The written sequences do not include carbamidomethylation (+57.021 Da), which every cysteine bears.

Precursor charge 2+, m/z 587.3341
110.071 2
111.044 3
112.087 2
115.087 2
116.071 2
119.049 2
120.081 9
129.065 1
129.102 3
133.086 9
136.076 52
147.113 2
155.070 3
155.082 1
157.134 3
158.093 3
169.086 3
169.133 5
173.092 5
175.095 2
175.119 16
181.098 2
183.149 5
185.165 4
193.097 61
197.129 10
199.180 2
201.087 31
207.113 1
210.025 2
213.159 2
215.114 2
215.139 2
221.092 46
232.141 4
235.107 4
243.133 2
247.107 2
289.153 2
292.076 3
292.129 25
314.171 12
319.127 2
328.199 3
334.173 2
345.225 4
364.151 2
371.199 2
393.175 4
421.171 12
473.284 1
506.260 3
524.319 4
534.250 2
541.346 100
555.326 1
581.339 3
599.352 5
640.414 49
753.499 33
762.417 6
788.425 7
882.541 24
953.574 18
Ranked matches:
* GYAEIVPVIGR | firm
Precursor mass error: -1.5 ppm
Matched intensity: 85%
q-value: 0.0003
Measured neutral mass: 1172.654 Da
Fragment matches: y1 = 175.119, y2 = 232.141, y3 = 345.225, y5 = 541.346, y6 = 640.414, y7 = 753.499, y8 = 882.541, y9 = 953.574, b2 = 221.092, b3 = 292.129, b4 = 421.171, y1-NH3 = 158.093, y2-NH3 = 215.114, y3-NH3 = 328.199, y5-NH3 = 524.319, a2 = 193.097, a4 = 393.175, internal VP-CO = 169.133, internal AE-CO = 173.092, internal IV-CO = 185.165, internal VP = 197.129, internal AE = 201.087, internal YA-CO = 207.113, internal IV = 213.159, internal EI-CO = 215.139, internal YA = 235.107, internal EI = 243.133, internal AEI = 314.171, internal YAE = 364.151, imm. R-NH3 = 112.087, imm. Y = 136.076

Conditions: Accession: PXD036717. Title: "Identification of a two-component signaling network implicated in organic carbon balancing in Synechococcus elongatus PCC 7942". The sample was taken from Synechococcus elongatus PCC 7942 = FACHB-805. Experimental condition: strain: PCC 7942; material: cells; genotype: sucrose export strain (CscB-SPS); extract: streptavidin-enriched biotinylated proteins; comparison: RpaA-APEX2 bait versus parent strain without fusion. Protein cleavage by trypsin. Instrument for these spectra: Q Exactive. Where isotope peaks gave a fragment's charge, it was converted to its singly charged m/z.